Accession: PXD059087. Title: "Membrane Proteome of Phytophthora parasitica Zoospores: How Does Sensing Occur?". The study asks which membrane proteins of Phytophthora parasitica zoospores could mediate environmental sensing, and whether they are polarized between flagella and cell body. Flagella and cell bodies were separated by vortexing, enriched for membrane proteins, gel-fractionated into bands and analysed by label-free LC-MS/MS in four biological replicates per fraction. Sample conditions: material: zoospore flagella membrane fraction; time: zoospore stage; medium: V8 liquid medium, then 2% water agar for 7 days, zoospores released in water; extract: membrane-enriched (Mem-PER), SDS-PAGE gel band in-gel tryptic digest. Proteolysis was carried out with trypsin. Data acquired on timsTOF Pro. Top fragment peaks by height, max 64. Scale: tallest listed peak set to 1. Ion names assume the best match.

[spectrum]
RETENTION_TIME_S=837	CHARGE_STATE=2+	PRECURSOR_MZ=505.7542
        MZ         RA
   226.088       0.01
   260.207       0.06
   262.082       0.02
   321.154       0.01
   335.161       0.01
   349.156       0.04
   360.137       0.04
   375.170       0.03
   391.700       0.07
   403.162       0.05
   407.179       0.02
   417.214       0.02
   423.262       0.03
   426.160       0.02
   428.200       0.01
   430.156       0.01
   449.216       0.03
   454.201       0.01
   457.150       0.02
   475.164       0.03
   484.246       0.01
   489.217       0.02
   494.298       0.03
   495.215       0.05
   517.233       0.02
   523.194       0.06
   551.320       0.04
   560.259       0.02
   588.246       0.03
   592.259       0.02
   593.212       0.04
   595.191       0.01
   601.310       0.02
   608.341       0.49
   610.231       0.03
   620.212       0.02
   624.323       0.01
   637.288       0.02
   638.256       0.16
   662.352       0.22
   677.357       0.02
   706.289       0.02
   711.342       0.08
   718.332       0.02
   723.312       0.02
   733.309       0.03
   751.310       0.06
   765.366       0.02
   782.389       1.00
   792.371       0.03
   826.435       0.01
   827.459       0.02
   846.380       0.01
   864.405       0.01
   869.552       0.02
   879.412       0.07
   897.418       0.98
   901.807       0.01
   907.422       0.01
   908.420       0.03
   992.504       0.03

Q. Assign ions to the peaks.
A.
| m/z | ion |
|---|---|
| 360.137 | internal C(+71.04)GGA |
| 375.170 | a3 |
| 391.700 | y7++ |
| 403.162 | b3 |
| 423.262 | y3 |
| 449.216 | y8++ |
| 494.298 | y4 |
| 551.320 | y5 |
| 588.246 | b6 |
| 608.341 | y6 |
| 723.312 | a7 |
| 751.310 | b7 |
| 765.366 | y7-NH3 |
| 782.389 | y7 |
| 846.380 | b8-H2O |
| 879.412 | y8-H2O |
| 897.418 | y8 |

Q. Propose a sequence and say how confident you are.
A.
  LDC(+71.04)GGAYIK 90%

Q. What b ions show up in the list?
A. b3, b6 and b7.